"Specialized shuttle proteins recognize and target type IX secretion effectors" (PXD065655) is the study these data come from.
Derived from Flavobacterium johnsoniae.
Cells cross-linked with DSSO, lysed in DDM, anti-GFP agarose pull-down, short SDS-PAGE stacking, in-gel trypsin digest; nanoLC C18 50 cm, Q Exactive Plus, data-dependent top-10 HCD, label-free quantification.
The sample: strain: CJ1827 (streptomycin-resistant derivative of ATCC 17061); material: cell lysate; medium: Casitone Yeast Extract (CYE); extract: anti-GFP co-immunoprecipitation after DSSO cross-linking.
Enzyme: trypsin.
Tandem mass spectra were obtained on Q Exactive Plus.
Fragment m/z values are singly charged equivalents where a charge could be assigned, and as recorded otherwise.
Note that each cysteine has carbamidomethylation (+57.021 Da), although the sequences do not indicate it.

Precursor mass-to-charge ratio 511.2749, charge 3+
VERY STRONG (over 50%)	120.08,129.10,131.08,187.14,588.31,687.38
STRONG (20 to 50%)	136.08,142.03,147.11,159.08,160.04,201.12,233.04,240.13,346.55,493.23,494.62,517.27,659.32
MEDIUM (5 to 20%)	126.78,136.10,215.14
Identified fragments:
147.11 → y1 +K
517.27 → y4 +NQQ
588.31 → y5 +A
687.38 → y6 +V
159.08 → b2 +SA
129.10 → y1-H2O
240.13 → b3-H2O
131.08 → a2
201.12 → internal VT
Putative peptide: SAVTSLASQVANQQK - 90%
Modified residues: none | Chemical formula: C63H110N20O24 | Precursor error: +1.8 ppm | Share of listed intensity explained: 55% | Order not fixed by the main ion series: S1-A2, V3-Q9, N12-Q14